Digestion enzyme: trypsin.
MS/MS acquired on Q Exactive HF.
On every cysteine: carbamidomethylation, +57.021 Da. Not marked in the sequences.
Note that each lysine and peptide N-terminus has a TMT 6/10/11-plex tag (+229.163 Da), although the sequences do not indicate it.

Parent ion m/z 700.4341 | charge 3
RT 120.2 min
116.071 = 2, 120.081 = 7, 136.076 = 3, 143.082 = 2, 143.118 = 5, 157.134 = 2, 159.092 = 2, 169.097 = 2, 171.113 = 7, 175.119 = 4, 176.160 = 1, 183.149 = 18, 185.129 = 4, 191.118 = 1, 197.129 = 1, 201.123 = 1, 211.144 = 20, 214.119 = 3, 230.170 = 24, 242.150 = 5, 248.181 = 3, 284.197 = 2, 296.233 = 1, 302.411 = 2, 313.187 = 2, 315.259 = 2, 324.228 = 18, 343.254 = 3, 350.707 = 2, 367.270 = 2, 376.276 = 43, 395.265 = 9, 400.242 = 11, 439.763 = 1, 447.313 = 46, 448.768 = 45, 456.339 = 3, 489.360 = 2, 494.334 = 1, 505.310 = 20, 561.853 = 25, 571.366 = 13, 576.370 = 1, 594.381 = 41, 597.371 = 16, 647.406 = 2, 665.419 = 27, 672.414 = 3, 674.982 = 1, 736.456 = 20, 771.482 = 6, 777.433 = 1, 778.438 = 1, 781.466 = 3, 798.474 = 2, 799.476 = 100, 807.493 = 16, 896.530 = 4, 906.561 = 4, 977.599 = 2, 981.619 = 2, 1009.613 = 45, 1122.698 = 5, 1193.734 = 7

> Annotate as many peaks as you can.
120.081 -> imm(F); 143.082 -> internal AA; 143.118 -> internal AV-CO; 157.134 -> internal LA-CO; 171.113 -> internal AV; 183.149 -> internal PI-CO; 185.129 -> internal LA; 197.129 -> internal VP; 211.144 -> internal PI; 214.119 -> internal AAA; 230.170 -> cleaved tag; 242.150 -> internal AVA; 284.197 -> internal LAV; 313.187 -> internal AVAA; 315.259 -> a1; 324.228 -> internal PIL; 343.254 -> b1; 376.276 -> y1; 395.265 -> internal PILA; 447.313 -> y2; 456.339 -> b2; 494.334 -> internal PILAV; 571.366 -> b3; 576.370 -> y3-H2O; 594.381 -> y3; 647.406 -> y4-H2O; 665.419 -> y4; 736.456 -> y5; 771.482 -> a5; 781.466 -> b5-H2O; 799.476 -> b5; 807.493 -> y6; 896.530 -> b6; 906.561 -> y7; 977.599 -> y8; 981.619 -> a7; 1009.613 -> b7; 1122.698 -> b8; 1193.734 -> b9

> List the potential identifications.
LIDEVPILAVAAAFAK - 99%

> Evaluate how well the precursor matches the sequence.
That is an error of -0.1 ppm, since the calculated m/z is 700.4342.